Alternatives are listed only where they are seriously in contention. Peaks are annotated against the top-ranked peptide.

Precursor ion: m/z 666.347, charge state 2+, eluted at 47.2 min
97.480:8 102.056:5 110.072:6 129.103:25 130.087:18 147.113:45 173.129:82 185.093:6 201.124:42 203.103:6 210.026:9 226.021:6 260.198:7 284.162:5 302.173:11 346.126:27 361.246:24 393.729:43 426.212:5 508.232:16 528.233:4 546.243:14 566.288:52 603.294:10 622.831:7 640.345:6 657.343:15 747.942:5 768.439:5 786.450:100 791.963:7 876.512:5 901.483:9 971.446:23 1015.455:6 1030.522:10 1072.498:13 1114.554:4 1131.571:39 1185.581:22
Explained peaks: y1+ (147.113); y2+ (260.198); y3+ (361.246); y7+ (786.450); y7++ (393.729); y8+ (901.483); y9+ (1030.522); y10+ (1131.571); y10++ (566.288); y11++ (622.831); b2+ (201.124); b3+ (302.173); b5+ (546.243); b9+ (971.446); b10+ (1072.498); b11+ (1185.581); y1-H2O+ (129.103); y1-NH3+ (130.087); y7-H2O+ (768.439); b3-H2O+ (284.162); b5-H2O+ (528.233); a2+ (173.129); p-H2O++ (657.343); internal TED (346.126); internal DPRG (426.212); internal PRGDTL (640.345); imm. E (102.056)
Proposed peptides:
1) SITEDPRGDTLK, secure, 99%
Modifications: none
Formula: C55H94N16O22
Calculated mass: 1330.6729 Da
Intensity explained: 88%
Bond coverage: 8 of 11
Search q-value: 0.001
Precursor neutral mass: 1330.679 Da
Cleavage: one end was not made by the enzyme

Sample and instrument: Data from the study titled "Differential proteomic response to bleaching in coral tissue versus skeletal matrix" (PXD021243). Sample conditions: organism: Montipora capitata; material: skeletal matrix; treatment: non-bleached. Peptides were generated by digestion with trypsin. Precursors were fragmented using HCD; instrument: Q Exactive.